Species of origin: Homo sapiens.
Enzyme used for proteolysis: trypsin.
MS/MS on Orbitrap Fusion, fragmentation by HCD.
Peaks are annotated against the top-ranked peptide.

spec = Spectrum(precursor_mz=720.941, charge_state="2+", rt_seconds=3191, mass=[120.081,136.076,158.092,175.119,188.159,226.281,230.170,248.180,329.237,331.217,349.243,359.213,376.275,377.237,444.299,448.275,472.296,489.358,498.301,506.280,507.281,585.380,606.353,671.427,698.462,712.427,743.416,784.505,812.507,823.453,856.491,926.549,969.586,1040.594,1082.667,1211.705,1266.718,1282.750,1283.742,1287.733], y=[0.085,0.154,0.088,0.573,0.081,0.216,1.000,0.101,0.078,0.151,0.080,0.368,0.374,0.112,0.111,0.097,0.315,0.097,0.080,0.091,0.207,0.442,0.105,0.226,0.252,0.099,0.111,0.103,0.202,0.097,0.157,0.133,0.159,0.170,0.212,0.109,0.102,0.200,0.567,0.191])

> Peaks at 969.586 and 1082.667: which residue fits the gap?
A difference of 113.081 is observed; it matches leucine or isoleucine (L/I), residue mass 113.084.

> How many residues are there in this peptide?
10 residues long.

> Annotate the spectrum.
175.12 [y1 +R] | 743.42 [y6] | 856.49 [y7 +L] | 969.59 [y8 +L] | 1082.67 [y9 +L] | 359.21 [b1 +[TMT6plex]-E] | 472.30 [b2 +L] | 585.38 [b3 +L] | 698.46 [b4 +L] | 812.51 [b5 +N] | 926.55 [b6 +N] | 1040.59 [b7 +N] | 158.09 [y1-NH3] | 498.30 [y4-NH3] | 331.22 [a1] | 444.30 [a2] | 712.43 [p-NH3++] | 230.17 [intact tag]

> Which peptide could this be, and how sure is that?
[TMT6plex]-ELLLNNNLLR
Estimated probability: 99%

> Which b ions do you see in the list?
b1, b2, b3, b4, b5, b6 and b7.

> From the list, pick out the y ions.
y1, y6, y7, y8 and y9.

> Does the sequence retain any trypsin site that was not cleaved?
None.